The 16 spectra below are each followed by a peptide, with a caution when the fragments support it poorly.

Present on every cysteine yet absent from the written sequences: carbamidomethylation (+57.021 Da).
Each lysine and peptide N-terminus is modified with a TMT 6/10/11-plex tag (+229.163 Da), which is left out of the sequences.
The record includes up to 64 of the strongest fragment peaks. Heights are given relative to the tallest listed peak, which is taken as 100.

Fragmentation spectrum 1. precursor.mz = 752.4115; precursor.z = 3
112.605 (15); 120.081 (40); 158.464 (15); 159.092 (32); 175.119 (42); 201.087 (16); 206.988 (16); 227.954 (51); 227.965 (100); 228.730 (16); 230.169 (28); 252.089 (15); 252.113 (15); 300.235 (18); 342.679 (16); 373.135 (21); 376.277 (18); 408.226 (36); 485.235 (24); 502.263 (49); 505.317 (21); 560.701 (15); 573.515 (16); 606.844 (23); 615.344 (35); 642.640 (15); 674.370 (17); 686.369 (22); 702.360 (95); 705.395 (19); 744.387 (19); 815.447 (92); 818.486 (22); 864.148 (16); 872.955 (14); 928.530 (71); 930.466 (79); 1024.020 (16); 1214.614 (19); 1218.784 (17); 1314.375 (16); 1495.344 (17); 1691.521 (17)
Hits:
  ENTQLLVNAIWELPTER, probability 99%
Labelled peaks:
702.360: b4
815.447: b5
930.466: y7
928.530: b6
502.263: y4
175.119: y1
615.344: y5
159.092: Imm-W
230.169: intact tag
485.235: y4-17
744.387: y6
674.370: a4

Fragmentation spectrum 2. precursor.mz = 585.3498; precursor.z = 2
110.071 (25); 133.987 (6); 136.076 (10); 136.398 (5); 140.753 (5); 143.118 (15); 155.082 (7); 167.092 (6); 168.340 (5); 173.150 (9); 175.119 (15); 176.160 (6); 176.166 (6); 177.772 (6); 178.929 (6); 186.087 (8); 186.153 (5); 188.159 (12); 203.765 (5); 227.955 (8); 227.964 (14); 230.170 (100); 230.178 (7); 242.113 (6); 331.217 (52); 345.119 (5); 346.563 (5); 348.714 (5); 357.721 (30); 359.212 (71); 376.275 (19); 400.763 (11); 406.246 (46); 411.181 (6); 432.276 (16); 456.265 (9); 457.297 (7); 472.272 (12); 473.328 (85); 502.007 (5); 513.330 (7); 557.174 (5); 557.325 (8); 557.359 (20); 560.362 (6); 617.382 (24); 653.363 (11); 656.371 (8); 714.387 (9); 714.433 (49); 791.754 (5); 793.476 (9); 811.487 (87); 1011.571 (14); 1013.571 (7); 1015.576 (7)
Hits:
  EPPGSPK, probability 99%
Labelled peaks:
230.170: intact tag
811.487: y6
473.328: y2
359.212: b1
331.217: a1
714.433: y5
406.246: y6(2+)
357.721: y5(2+)
617.382: y4
376.275: y1
793.476: y6-18
456.265: b2
155.082: int PG
242.113: int PGS
560.362: y3
348.714: y5-18(2+)

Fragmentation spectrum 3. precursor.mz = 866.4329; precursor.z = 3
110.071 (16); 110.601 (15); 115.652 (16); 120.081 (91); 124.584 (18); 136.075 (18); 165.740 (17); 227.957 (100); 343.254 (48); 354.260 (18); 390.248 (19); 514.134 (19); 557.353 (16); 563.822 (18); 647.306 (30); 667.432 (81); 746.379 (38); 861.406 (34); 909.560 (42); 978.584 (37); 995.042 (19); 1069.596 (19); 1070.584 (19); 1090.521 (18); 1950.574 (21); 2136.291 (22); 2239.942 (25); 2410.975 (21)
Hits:
  LPLNIECFLDDIDVSSSM[Oxidation]QR, probability 60%
Labelled peaks:
120.081: Imm-F
667.432: b4
343.254: b1
909.560: b6
746.379: y7-64
861.406: y8-64
647.306: y6-64
1069.596: b7

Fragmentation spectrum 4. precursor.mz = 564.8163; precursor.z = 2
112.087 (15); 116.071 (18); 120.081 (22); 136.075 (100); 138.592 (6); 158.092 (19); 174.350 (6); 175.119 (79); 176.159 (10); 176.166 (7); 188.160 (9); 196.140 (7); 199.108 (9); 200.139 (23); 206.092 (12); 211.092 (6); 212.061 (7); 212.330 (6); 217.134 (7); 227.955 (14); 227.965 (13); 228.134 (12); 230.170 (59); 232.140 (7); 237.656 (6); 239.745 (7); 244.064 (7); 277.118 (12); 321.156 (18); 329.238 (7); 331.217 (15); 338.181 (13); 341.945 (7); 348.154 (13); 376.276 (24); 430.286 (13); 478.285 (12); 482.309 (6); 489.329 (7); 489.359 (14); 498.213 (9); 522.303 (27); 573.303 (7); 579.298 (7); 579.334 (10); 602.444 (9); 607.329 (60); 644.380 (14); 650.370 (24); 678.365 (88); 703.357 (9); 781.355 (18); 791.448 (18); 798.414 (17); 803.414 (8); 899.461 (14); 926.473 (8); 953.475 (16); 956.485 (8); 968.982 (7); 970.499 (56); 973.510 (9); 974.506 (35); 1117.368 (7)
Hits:
  TFEAIYR, probability 99%
Labelled peaks:
136.075: Imm-Y
678.365: b4
175.119: y1
607.329: b3
230.170: intact tag
522.303: y4
650.370: a4
120.081: Imm-F
158.092: y1-17
321.156: y2-17
791.448: b5
798.414: y6
112.087: Imm-R-17
331.217: b1
338.181: y2
348.154: int FEA
277.118: int FE
478.285: b2
579.334: a3

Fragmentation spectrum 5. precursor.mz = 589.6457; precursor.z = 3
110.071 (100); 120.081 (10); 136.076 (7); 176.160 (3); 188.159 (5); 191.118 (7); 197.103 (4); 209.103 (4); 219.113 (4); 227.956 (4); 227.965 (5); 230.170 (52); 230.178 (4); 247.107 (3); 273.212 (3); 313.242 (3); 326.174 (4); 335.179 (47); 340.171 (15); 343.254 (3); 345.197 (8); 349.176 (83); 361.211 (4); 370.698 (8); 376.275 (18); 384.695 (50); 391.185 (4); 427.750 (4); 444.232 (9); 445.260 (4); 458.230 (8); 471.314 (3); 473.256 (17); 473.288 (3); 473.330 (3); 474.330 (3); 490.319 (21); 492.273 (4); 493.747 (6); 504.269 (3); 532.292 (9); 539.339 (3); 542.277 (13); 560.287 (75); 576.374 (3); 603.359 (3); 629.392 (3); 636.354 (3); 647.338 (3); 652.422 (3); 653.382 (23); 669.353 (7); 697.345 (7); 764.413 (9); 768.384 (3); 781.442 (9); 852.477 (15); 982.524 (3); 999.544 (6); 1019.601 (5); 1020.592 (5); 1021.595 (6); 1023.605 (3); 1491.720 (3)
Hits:
  DGASHAFAQYNK, probability 99%
Labelled peaks:
110.071: Imm-H
349.176: b5(2+)
560.287: b4
230.170: intact tag
384.695: b6(2+)
653.382: y3
490.319: y2
376.275: y1
473.256: b3
340.171: b5-18(2+)
852.477: y5
542.277: b4-18
120.081: Imm-F
764.413: y4-17
781.442: y4
532.292: a4
345.197: b1
458.230: b7(2+)
136.076: Imm-Y
697.345: b5
669.353: a5
191.118: int AF-28
999.544: y6
493.747: b8(2+)
219.113: int AF
445.260: a3
209.103: int HA
768.384: b6
636.354: y3-17
473.288: y2-17
982.524: y6-17

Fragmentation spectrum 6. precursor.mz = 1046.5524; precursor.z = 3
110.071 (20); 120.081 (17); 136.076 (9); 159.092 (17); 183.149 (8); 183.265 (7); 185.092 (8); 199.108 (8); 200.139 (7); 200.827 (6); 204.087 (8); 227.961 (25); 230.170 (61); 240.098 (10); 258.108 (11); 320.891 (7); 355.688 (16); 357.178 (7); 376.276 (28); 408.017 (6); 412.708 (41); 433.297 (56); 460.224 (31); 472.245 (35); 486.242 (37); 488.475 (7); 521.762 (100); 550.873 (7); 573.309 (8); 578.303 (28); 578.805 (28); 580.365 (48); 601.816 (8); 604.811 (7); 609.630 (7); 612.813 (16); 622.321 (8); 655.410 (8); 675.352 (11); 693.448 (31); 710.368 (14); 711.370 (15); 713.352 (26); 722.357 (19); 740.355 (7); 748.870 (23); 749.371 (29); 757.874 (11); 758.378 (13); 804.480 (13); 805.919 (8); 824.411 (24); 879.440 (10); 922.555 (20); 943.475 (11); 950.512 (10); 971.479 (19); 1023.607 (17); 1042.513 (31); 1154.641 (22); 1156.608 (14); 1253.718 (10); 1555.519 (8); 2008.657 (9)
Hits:
  DDLHNFAISNSAIEQVMTTQLFGK, probability 99%
Labelled peaks:
521.762: b7(2+)
230.170: intact tag
433.297: y2
580.365: y3
412.708: b5(2+)
486.242: b6(2+)
460.224: b2
693.448: y4
1042.513: b7
749.371: b12-18(2+) iso1
578.805: b8(2+) iso1
376.276: y1
578.303: b8(2+)
713.352: b11-18(2+)
824.411: b5
748.870: b12-18(2+)
1154.641: y8
922.555: y6
110.071: Imm-H
722.357: b11(2+)
971.479: b6
120.081: Imm-F
1023.607: y7
612.813: b9-18(2+)
355.688: b4(2+)
710.368: b4
804.480: y5-17
758.378: b12(2+) iso1
757.874: b12(2+)
258.108: int EQ
240.098: int EQ-18
1253.718: y9
573.309: b3
357.178: int EQV

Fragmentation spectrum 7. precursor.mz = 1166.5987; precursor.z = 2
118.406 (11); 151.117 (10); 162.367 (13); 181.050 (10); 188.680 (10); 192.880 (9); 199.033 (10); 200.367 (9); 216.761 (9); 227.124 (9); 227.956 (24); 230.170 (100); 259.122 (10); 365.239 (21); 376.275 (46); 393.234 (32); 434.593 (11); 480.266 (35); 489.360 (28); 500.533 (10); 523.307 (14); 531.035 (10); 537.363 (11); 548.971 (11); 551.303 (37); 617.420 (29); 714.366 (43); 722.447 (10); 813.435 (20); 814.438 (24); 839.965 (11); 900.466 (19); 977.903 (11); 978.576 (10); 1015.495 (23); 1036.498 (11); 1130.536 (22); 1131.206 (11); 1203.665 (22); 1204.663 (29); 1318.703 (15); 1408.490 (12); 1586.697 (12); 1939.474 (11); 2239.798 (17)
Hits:
  YSAYVSDNPECSIQLK, probability 99%
Labelled peaks:
230.170: intact tag
376.275: y1
714.366: b4
551.303: b3
480.266: b2
393.234: b1
1204.663: y8 iso1
617.420: y3
489.360: y2
1015.495: b7
1203.665: y8
365.239: a1
813.435: b5
900.466: b6
523.307: a3

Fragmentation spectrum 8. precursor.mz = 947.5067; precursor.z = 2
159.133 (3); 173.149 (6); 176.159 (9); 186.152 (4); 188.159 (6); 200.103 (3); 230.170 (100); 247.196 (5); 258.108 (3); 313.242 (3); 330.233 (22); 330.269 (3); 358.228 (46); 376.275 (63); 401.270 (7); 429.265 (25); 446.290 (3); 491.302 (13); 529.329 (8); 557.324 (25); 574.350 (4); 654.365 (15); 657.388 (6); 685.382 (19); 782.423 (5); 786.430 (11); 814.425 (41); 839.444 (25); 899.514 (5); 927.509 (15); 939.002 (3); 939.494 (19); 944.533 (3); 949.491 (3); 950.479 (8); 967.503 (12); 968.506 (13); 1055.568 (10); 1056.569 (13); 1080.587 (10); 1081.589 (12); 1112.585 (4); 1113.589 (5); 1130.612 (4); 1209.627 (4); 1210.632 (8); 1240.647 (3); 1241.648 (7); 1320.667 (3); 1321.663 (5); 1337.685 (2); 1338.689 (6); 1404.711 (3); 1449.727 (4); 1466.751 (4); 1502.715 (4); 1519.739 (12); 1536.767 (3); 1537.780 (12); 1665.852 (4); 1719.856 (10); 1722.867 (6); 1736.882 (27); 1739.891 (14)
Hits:
  QAQQEIQGQYDK, probability 99%
Labelled peaks:
230.170: intact tag
376.275: y1
358.228: b1
814.425: b5
429.265: b2
839.444: y5
557.324: b3
330.233: a1
685.382: b4
654.365: y3
927.509: b6
491.302: y2
968.506: y6 iso1
1056.569: b7 iso1
967.503: y6
1081.589: y7 iso1
786.430: a5
1055.568: b7
1080.587: y7
529.329: a3
950.479: y6-17
401.270: a2
657.388: a4
899.514: a6
782.423: y4
1112.585: b8
1209.627: y8
1240.647: b9
949.491: y6-18
258.108: int QE
200.103: int AQ
1320.667: y9-17
1337.685: y9

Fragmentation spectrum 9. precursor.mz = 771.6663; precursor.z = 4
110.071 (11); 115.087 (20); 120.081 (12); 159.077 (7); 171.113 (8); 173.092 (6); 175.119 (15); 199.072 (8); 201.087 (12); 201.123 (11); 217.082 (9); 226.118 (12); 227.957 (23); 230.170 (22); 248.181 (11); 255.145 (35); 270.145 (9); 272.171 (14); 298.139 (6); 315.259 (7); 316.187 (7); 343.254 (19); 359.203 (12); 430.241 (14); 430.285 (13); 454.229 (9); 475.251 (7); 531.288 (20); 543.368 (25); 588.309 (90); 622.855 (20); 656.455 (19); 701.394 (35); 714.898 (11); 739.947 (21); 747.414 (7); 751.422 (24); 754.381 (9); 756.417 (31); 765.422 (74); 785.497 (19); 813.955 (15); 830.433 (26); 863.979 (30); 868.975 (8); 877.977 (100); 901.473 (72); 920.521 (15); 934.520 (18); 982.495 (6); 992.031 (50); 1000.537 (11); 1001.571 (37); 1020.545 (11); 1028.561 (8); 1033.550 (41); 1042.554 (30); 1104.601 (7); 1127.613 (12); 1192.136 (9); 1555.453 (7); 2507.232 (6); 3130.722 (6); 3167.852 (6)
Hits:
  LSLLETDSRPSTPQLDTVAELGTASPR, probability 99%
Labelled peaks:
877.977: b14(2+)
588.309: y6
765.422: b12(2+)
901.473: y9
992.031: b16(2+)
1033.550: b17-18(2+)
1001.571: b7
255.145: y2-17
701.394: y7
756.417: b12-18(2+)
1042.554: b17(2+)
830.433: y8
543.368: b3
230.170: intact tag
531.288: y5
622.855: b9(2+)
785.497: b5
656.455: b4
343.254: b1
934.520: b15(2+)
813.955: b13(2+)
175.119: y1
272.171: y2
430.241: y4
430.285: b2
359.203: y3
226.118: int PQ
201.087: int AE
1127.613: b19(2+)
714.898: b11(2+)
1000.537: y10
201.123: int SL
454.229: int PQLD
217.082: int TD
1192.136: b20(2+)
868.975: b14-18(2+)
199.072: int TD-18
171.113: int VA
159.077: int GT
315.259: a1
173.092: int TA

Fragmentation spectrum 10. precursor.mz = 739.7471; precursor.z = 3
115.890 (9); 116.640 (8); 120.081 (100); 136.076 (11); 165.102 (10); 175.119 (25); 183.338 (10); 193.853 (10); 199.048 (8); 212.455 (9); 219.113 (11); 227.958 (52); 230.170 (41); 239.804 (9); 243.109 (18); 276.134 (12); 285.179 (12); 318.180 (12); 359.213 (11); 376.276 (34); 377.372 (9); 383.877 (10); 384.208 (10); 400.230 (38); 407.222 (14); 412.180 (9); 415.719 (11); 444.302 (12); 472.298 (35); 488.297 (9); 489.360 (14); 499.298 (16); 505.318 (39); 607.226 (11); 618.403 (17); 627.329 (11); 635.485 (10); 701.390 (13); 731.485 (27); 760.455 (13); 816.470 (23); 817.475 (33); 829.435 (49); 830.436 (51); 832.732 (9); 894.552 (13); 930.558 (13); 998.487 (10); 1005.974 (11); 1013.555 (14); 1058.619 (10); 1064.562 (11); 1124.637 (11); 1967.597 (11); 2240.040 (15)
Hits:
  EIPMELAFQLGFLVPGAR, probability 90%
Labelled peaks:
120.081: Imm-F
830.436: b5 iso1
829.435: b5
230.170: intact tag
400.230: y4
472.298: b2
175.119: y1
816.470: y8
499.298: y5
1013.555: b7
318.180: int LGF
444.302: a2
359.213: b1

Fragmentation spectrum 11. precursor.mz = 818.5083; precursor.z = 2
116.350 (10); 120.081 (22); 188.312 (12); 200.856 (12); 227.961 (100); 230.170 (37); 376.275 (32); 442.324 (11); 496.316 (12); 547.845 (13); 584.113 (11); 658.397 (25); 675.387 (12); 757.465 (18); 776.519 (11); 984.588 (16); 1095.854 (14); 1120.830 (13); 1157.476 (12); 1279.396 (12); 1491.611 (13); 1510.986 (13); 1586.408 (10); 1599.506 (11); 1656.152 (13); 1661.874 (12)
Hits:
  VLTDVLNYLK, probability 99%
Labelled peaks:
230.170: intact tag
376.275: y1
658.397: b4
757.465: b5
984.588: b7
442.324: b2

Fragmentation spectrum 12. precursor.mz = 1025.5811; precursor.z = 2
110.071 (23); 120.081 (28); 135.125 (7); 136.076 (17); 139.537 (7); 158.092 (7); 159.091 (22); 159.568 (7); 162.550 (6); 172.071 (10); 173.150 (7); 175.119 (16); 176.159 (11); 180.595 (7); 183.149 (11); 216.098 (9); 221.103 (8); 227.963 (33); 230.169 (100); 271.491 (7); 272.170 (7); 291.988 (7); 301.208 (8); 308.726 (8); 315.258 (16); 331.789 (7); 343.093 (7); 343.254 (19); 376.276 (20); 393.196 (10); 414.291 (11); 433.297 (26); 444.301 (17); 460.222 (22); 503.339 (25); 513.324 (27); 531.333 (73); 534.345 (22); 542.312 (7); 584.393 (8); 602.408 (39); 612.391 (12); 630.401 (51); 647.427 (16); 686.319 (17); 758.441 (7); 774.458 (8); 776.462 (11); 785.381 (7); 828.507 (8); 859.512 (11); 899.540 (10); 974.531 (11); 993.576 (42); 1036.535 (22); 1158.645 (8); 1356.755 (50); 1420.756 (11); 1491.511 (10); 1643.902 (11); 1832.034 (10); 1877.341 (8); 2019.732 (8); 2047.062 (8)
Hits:
  LTSVPTALDM[Oxidation]ELTGK, probability 99%
Labelled peaks:
230.169: intact tag
531.333: b3
630.401: b4
1356.755: y11-64
993.576: parent-64(2+)
602.408: a4
513.324: b3-18
433.297: y2
503.339: a3
534.345: y3
376.276: y1
343.254: b1
444.301: b2
647.427: y4
315.258: a1
612.391: b4-18
859.512: y6-64
1420.756: y11
974.531: y7-64
1643.902: y14-64
899.540: b7
828.507: b6

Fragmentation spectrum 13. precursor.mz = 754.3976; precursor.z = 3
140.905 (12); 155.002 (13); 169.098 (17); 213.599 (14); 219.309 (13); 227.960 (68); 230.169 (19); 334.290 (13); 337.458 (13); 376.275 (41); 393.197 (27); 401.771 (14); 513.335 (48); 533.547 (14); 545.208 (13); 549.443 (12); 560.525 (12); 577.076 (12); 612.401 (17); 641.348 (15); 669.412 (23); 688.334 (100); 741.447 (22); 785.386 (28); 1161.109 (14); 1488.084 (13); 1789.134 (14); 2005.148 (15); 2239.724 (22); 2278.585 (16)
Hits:
  DLDDPPAEPNVQEVHK, probability 90%
Labelled peaks:
688.334: b4
513.335: y2
376.275: y1
785.386: b5
741.447: y4
230.169: intact tag
612.401: y3

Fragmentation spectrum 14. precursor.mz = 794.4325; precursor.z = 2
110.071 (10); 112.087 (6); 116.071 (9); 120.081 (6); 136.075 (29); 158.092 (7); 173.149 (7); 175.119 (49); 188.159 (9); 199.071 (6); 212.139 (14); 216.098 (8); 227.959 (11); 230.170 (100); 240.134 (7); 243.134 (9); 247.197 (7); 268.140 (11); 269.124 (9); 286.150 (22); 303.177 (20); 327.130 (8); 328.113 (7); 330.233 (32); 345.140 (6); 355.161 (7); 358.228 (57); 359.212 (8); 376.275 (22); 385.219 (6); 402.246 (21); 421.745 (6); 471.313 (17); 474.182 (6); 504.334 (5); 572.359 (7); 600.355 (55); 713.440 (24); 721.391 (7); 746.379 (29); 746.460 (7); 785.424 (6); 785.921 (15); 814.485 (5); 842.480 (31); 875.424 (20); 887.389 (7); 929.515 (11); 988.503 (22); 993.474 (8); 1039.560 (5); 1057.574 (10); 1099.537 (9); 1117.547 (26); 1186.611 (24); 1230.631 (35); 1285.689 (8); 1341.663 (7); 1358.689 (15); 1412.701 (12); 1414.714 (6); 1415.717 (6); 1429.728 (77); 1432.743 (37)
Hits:
  QIEIESQEVQR, probability 99%
Labelled peaks:
230.170: intact tag
358.228: b1
600.355: b3
175.119: y1
1230.631: y10
330.233: a1
842.480: b5
746.379: y6
1117.547: y9
713.440: b4
1186.611: b8
286.150: y2-17
988.503: y8
402.246: y3
303.177: y2
875.424: y7
471.313: b2
785.921: parent-17(2+)
929.515: b6
1057.574: b7
243.134: int IE
1099.537: y9-18
327.130: int ESQ-18
216.098: int SQ
1285.689: b9
158.092: y1-17
572.359: a3
345.140: int ESQ
474.182: int ESQE
785.424: parent-18(2+)
112.087: Imm-R-17
385.219: y3-17
814.485: a5
1039.560: b7-18

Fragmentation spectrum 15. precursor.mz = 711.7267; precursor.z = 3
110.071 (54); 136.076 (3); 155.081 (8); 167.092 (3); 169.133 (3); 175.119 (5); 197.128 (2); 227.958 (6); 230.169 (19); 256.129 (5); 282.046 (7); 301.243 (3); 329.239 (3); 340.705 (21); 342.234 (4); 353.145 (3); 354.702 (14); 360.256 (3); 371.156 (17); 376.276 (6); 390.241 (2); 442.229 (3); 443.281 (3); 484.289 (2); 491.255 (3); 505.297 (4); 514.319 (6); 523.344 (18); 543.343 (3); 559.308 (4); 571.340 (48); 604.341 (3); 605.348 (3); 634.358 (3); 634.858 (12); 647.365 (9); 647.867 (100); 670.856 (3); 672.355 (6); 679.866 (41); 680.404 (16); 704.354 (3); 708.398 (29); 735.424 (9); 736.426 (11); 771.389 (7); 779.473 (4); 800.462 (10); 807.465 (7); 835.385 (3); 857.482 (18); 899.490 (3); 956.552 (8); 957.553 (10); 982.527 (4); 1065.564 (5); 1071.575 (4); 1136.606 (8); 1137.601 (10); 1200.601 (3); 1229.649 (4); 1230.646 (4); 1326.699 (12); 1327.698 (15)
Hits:
  VNAGHVPGTDVGPVISAASR, probability 99%
Labelled peaks:
110.071: Imm-H
571.340: b4
708.398: b5
230.169: intact tag
857.482: y9
371.156: int PGTD
680.404: a5
1327.698: y14 iso1
354.702: b5(2+)
1326.699: y14
800.462: y8
957.553: y10 iso1
956.552: y10
807.465: b6
514.319: b3
256.129: int PGT
175.119: y1
1071.575: y11
779.473: a6
1230.646: y13 iso1
1229.649: y13
491.255: y5
604.341: y6
301.243: a1
329.239: b1
443.281: b2
543.343: a4

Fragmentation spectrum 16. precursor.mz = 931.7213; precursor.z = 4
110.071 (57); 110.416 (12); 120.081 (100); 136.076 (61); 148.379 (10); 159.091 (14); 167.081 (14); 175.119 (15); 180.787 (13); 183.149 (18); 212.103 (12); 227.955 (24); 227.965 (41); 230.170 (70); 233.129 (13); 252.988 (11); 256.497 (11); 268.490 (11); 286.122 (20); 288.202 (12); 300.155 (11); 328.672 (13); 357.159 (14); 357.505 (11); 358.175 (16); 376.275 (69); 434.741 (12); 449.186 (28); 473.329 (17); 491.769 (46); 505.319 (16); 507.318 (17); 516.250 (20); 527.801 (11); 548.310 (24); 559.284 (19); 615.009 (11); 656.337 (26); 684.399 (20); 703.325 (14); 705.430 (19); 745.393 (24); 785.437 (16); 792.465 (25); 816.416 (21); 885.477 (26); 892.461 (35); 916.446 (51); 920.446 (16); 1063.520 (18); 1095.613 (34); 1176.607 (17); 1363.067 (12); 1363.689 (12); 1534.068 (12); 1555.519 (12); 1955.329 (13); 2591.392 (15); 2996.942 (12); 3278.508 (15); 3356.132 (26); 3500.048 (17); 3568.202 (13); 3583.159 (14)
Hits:
  FGHLSNPLPFGVDASLSDDSVYLFPYPPEASR, probability 90%
Labelled peaks:
120.081: Imm-F
230.170: intact tag
136.076: Imm-Y
110.071: Imm-H
916.446: y8
491.769: b7(2+)
1095.613: b8
656.337: y6
885.477: b6
548.310: b8(2+)
684.399: b4
559.284: y5
1063.520: y9
1176.607: y10
358.175: int PYP
175.119: y1
328.672: y6(2+)

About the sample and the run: Derived from Drosophila melanogaster. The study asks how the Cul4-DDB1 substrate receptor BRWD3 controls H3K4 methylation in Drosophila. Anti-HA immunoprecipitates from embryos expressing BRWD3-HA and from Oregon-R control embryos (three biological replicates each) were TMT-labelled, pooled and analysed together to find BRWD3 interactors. Conditions of this sample: material: embryos; time: 18-24 h after egg laying; extract: anti-HA immunoprecipitation; mixed conditions: BRWD3-HA IP and Oregon-R control IP, 3 replicates each. Protease for the digest: trypsin. Which instrument and fragmentation? Orbitrap Fusion and HCD.